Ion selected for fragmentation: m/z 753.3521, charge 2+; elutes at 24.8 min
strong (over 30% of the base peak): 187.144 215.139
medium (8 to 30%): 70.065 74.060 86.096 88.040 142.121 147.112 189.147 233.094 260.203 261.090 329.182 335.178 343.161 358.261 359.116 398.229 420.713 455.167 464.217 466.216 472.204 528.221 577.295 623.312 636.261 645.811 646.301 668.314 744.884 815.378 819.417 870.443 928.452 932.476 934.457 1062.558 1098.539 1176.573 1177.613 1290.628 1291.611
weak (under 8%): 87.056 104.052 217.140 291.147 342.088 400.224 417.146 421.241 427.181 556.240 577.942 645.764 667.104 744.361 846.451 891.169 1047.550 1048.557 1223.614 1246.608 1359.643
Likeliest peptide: MEFDIC[Carbamidomethyl]YTSVLK
P(correct): 0.90
Next best: none
Modifications: carbamidomethylation on C6
Monoisotopic mass: 1504.6942 Da
Explained intensity: 18%
Cleavages seen: 4 of 11
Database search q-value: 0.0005
From protein: Phosphoglycerate mutase (PGAM2, A0A9L0TKB5)
Residues: 50-61
Measured neutral mass: 1504.690 Da
Annotated peaks: 147.112 y1 +K, 870.443 y7, 1098.539 y9 +DI, 623.312 y10^2 +F, 261.090 b2 +ME, 636.261 b5 +FDI, 233.094 a2, 744.361 precursor-H2O^2, 74.060 Imm-T, 86.096 Imm-L/I, 88.040 Imm-D, 104.052 Imm-M

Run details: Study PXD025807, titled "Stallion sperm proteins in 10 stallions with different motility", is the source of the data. Taxon: Equus caballus. Conditions of this sample: material: spermatozoa; method: reversed-phase UHPLC, positive ESI, Q-TOF, auto MS/MS, label-free. The protein sample was treated with trypsin for digestion. Dissociation method: CID.